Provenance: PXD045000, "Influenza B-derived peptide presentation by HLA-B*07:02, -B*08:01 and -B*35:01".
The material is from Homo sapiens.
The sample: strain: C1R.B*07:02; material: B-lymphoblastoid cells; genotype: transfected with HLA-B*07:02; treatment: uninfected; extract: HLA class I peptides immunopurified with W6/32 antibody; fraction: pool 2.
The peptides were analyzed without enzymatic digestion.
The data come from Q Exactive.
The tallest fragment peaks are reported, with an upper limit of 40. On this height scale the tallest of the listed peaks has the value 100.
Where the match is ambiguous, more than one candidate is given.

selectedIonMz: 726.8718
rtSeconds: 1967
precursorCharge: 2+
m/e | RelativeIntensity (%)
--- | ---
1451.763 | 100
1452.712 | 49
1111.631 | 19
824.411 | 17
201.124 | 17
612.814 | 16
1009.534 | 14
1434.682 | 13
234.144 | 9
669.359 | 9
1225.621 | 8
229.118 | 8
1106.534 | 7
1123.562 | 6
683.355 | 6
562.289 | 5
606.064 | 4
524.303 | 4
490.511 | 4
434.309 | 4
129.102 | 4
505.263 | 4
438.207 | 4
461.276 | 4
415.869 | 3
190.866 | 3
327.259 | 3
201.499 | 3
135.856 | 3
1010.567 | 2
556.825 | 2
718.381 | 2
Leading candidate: DITNGKSFENISK - confident
Formula: C62H101N17O23 | Theoretical neutral mass: 1451.7256 Da | Bonds covered: 7 of 12 | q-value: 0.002 | Species: Homo sapiens | Order not fixed by the main ion series: G5-K6, S7-E9, N10-I11, S12-K13
Annotated peaks: 129.10 [y1-H2O], 201.12 [a2], 229.12 [b2], 234.14 [y2], 461.28 [y4], 505.26 [y9++], 562.29 [y10++], 612.81 [y11++], 669.36 [y12++], 824.41 [y7], 1009.53 [y9], 1106.53 [y10-NH3], 1123.56 [y10]